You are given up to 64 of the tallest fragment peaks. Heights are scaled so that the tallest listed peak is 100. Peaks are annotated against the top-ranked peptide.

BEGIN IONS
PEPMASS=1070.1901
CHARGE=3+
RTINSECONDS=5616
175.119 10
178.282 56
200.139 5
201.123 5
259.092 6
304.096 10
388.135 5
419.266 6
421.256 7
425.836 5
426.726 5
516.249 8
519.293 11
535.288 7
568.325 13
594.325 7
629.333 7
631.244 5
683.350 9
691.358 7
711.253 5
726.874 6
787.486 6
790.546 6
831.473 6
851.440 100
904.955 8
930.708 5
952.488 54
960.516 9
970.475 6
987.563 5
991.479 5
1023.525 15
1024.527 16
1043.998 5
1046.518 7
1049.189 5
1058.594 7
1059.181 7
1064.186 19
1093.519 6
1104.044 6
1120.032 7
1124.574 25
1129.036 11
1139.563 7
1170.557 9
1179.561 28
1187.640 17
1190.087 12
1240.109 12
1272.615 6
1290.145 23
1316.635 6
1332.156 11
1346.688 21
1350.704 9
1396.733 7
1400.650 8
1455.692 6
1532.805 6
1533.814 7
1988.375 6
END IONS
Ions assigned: y(1) at 175.119; y(3) at 421.256; y(4) at 568.325; y(5) at 683.350; y(7) at 851.440; y(8) at 952.488; y(9) at 1023.525; y(10) at 1124.574; y(12) at 1400.650; b(7) at 787.486; b(9) at 987.563; b(10) at 1058.594; b(11) at 1187.640; b(11)^2 at 594.325; b(12) at 1350.704; b(16)^2 at 904.955; b(19)^2 at 1093.519; b(20)^2 at 1129.036; b(21)^2 at 1179.561; b(14)-18 at 1532.805; b(20)-18^2 at 1120.032; b(21)-18^2 at 1170.557; a(2) at 200.139; precursor-18^3 at 1064.186; SI internal at 201.123; EE internal at 259.092; EEE internal at 388.135; y(9)+i at 1024.527; b(14)-18+i at 1533.814
Match: NIPVHILAEAEYSIEEEM(+15.99)TATPADFFVR
Est. probability: 99%
Mods: oxidation on M18 | Elemental formula: C144H218N34O47S | Calculated mass: 3207.5434 Da | Precursor error: +1.6 ppm | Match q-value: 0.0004 | Precursor neutral mass: 3207.548 Da | Order not fixed by the main ion series: N1-L7, A8-E9, S13-E16, E17-M18, P22-A23, F26-V27

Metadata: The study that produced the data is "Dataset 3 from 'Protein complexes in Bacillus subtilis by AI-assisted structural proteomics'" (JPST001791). This one is from Bacillus subtilis subsp. subtilis str. 168. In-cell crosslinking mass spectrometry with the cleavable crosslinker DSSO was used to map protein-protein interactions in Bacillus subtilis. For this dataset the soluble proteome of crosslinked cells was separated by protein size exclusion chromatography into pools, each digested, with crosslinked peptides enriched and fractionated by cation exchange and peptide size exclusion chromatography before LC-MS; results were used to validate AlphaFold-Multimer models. Cells crosslinked in suspension with DSSO, lysed; soluble proteome fractionated by protein SEC into pools; tryptic digestion; crosslinked peptides enriched by SCX and separated by peptide SEC; Orbitrap Fusion Lumos or Q Exactive HF LC-MS/MS. Conditions of this sample: strain: 168; material: cells, soluble proteome; treatment: in-cell crosslinking with DSSO; extract: crosslinked peptides enriched by cation exchange and size exclusion chromatography. Peptides were produced with trypsin as the protease. Mass spectrometer: Orbitrap Fusion Lumos.